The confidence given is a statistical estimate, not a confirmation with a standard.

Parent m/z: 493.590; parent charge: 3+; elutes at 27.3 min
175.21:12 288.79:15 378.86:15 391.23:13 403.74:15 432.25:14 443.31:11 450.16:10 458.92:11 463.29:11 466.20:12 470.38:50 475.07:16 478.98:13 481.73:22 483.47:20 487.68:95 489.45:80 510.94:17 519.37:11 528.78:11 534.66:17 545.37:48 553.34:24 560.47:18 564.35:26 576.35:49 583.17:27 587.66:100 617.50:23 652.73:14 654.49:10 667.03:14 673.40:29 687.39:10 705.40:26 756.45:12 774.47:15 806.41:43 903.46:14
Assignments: y1 +R (175.21); y3 +TD (391.23); y4 +K (519.37); y5 +G (576.35); y5^2 (288.79); y6 +E (705.40); y7 +T (806.41); y7^2 (403.74); b4 (432.25); b5 +I (545.37); b6 +Q (673.40); b7 +T (774.47); b8 +E (903.46); b12^2 (652.73); b7-18 (756.45); b8-18^2 (443.31); b7-18^2 or y10^3 (378.86); y6-18 or y12-18^2 (687.39); p-18^3 (487.68)
Candidate peptides:
1. SRTSIQTEGKTDR	99%
Elemental formula: C58H103N21O24; Bond coverage: 8 of 12; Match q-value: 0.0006; Source protein: Catenin alpha-3 isoform X1 (CTNNA3, A0ABM5G0V6); Residues: 648-660; Order not fixed by the main ion series: S1-S4, T11-D12

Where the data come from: Taxon: Pogona vitticeps. Proteins were digested with trypsin. Recorded on Orbitrap Fusion Lumos. Expect fragment mass errors of up to 0.5 m/z.